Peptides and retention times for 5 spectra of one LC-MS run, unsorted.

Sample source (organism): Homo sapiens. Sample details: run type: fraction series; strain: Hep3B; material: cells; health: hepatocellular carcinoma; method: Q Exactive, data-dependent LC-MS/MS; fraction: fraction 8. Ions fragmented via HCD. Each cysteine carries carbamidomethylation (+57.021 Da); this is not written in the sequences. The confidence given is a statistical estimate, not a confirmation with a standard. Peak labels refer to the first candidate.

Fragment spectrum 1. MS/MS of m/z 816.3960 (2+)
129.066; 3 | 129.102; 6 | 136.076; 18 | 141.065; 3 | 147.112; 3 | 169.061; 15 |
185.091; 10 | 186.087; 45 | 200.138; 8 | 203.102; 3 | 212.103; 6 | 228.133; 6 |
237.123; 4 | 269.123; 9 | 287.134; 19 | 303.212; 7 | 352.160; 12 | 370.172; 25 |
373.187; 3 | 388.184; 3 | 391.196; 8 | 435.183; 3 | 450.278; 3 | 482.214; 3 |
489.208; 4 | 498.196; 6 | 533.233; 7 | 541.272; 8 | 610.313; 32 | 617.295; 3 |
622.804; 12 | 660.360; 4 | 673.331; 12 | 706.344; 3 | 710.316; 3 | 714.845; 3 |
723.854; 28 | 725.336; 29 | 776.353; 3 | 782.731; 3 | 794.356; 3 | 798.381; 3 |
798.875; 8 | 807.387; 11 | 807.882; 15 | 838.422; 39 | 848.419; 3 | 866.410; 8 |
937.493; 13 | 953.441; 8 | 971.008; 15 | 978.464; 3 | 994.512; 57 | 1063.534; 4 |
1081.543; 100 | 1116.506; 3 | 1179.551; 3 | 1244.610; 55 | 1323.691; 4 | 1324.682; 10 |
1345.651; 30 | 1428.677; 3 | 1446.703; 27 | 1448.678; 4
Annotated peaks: 147.112 [y1] | 303.212 [y2] | 450.278 [y3] | 610.313 [y4] | 725.336 [y5] | 838.422 [y6] | 937.493 [y7] | 994.512 [y8] | 1081.543 [y9] | 541.272 [y9 2+] | 1244.610 [y10] | 622.804 [y10 2+] | 1345.651 [y11] | 673.331 [y11 2+] | 1446.703 [y12] | 723.854 [y12 2+] | 186.087 [b2] | 287.134 [b3] | 388.184 [b4] | 794.356 [b8] | 129.102 [y1-H2O] | 1063.534 [y9-H2O] | 1428.677 [y12-H2O] | 714.845 [y12-H2O 2+] | 169.061 [b2-NH3] | 269.123 [b3-H2O] | 370.172 [b4-H2O] | 533.233 [b5-H2O] | 776.353 [b8-H2O] | 807.387 [prec-H2O 2+] | 807.882 [prec-NH3 2+] | 185.091 [int(TT-H2O)] | 203.102 [int(TT)] | 136.076 [Y immonium]
Candidate: GQTTYSGVIDCFRK
Confidence: firm, 99%
Alternative assignments: n/a
RT (min): 27.2

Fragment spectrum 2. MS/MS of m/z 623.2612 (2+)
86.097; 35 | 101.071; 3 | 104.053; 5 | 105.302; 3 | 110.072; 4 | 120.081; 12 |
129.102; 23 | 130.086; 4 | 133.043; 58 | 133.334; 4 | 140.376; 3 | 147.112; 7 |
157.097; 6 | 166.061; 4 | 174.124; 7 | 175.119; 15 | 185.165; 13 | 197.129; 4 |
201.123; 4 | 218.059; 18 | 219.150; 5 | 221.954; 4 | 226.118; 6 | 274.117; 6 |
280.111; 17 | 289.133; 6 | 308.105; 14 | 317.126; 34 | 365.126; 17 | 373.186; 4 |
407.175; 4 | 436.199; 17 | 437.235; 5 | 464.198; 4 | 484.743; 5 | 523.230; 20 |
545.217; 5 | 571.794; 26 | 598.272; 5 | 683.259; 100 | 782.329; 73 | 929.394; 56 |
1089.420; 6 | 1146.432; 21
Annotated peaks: 175.119 [y1] | 436.199 [y3] | 523.230 [y4] | 683.259 [y5] | 782.329 [y6] | 929.394 [y7] | 1089.420 [y8] | 545.217 [y8 2+] | 1146.432 [y9] | 157.097 [b2] | 317.126 [b3] | 464.198 [b4] | 129.102 [a2] | 289.133 [a3] | 218.059 [int(GC)] | 280.111 [int(CF-CO)] | 308.105 [int(CF)] | 365.126 [int(GCF)] | 407.175 [int(CFV)] | 120.081 [F immonium] | 133.043 [C(cam) immonium]
Candidate: VGCFVCSTCR
Confidence: firm, 99%
Alternative assignments: n/a
RT (min): 18.7

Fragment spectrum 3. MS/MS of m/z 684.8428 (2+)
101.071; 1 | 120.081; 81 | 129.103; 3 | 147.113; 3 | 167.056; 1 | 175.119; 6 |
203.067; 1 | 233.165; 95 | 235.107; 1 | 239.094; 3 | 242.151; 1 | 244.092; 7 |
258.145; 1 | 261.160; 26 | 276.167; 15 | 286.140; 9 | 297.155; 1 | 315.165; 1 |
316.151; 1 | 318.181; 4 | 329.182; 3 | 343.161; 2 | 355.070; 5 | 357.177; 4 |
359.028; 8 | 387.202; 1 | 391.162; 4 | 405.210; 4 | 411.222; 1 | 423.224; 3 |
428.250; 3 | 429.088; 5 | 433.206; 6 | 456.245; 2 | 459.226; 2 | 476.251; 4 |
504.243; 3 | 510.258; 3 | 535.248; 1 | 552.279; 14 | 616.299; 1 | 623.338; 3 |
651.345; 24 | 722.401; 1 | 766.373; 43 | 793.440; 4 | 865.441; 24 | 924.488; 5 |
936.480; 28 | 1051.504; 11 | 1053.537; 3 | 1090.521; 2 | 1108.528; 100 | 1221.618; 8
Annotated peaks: 175.119 [y1] | 276.167 [y2] | 405.210 [y3] | 552.279 [y4] | 651.345 [y5] | 766.373 [y6] | 865.441 [y7] | 936.480 [y8] | 1051.504 [y9] | 1108.528 [y10] | 1221.618 [y11] | 261.160 [b2] | 318.181 [b3] | 433.206 [b4] | 504.243 [b5] | 387.202 [y3-H2O] | 535.248 [y4-NH3] | 1090.521 [y10-H2O] | 233.165 [a2] | 476.251 [a5] | 244.092 [int(GDA)] | 286.140 [int(LGD)] | 343.161 [int(GDAV)] | 357.177 [int(LGDA)] | 120.081 [F immonium]
Candidate: FLGDAVDVFETR
Confidence: firm, 99%
Alternative assignments: n/a
RT (min): 40.0

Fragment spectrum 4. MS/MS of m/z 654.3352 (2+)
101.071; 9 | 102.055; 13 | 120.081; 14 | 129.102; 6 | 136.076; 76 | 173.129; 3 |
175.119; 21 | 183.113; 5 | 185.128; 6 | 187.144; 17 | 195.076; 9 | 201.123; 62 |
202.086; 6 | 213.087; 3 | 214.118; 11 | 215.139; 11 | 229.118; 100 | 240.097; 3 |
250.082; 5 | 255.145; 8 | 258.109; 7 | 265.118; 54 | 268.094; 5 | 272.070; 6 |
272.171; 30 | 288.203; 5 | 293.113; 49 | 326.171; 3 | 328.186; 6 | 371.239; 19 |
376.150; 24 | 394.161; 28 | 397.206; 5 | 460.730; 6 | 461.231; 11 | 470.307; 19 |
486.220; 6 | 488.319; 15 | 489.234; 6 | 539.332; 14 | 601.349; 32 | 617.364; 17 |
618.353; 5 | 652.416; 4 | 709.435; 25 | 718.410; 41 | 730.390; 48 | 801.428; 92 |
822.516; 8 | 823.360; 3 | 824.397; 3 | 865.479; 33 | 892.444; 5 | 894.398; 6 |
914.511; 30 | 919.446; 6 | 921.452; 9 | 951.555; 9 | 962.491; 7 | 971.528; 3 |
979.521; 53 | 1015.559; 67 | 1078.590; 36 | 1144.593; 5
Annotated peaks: 175.119 [y1] | 272.171 [y2] | 371.239 [y3] | 470.307 [y4] | 601.349 [y5] | 730.390 [y6] | 801.428 [y7] | 914.511 [y8] | 1015.559 [y9] | 1144.593 [y10] | 293.113 [b2] | 394.161 [b3] | 255.145 [y2-NH3] | 376.150 [b3-H2O] | 489.234 [b4-H2O] | 265.118 [a2] | 185.128 [int(LA)] | 187.144 [int(TL-CO)] | 215.139 [int(TL)] | 102.055 [E immonium] | 136.076 [Y immonium]
Candidate: YETLAEMVVPR
Confidence: firm, 99%
Alternative assignments: n/a
RT (min): 37.4

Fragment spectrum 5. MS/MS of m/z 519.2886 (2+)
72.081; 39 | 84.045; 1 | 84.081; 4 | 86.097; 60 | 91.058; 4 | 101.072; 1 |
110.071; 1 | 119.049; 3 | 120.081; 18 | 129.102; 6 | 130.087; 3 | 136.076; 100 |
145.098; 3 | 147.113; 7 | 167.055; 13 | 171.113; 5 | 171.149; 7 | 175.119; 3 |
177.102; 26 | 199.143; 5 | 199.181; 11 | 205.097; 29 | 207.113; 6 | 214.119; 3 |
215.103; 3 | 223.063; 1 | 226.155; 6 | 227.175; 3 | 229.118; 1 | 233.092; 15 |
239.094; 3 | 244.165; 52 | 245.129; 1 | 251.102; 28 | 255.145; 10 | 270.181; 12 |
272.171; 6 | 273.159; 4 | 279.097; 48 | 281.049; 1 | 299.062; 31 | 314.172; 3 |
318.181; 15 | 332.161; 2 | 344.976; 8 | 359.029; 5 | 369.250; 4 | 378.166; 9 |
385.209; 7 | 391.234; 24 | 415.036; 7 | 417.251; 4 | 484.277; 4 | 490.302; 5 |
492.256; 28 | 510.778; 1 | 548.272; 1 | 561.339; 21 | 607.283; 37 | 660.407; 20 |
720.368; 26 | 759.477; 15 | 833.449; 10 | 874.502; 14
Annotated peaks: 147.113 [y1] | 244.165 [y2] | 391.234 [y3] | 490.302 [y4] | 561.339 [y5] | 660.407 [y6] | 759.477 [y7] | 874.502 [y8] | 279.097 [b2] | 378.166 [b3] | 548.272 [b5] | 129.102 [y1-H2O] | 130.087 [y1-NH3] | 226.155 [y2-H2O] | 251.102 [a2] | 510.778 [prec-NH3 2+] | 171.113 [int(VA)] | 171.149 [int(VV-CO)] | 199.143 [int(VV)] | 215.103 [int(DV)] | 245.129 [int(FP)] | 270.181 [int(VVA)] | 314.172 [int(DVV)] | 318.181 [int(AVF)] | 369.250 [int(VVAV)] | 385.209 [int(DVVA)] | 417.251 [int(VAVF)] | 72.081 [V immonium] | 84.081 [K-NH3 immonium] | 120.081 [F immonium] | 136.076 [Y immonium]
Candidate: YDVVAVFPK
Confidence: firm, 99%
Alternative assignments: n/a
RT (min): 31.3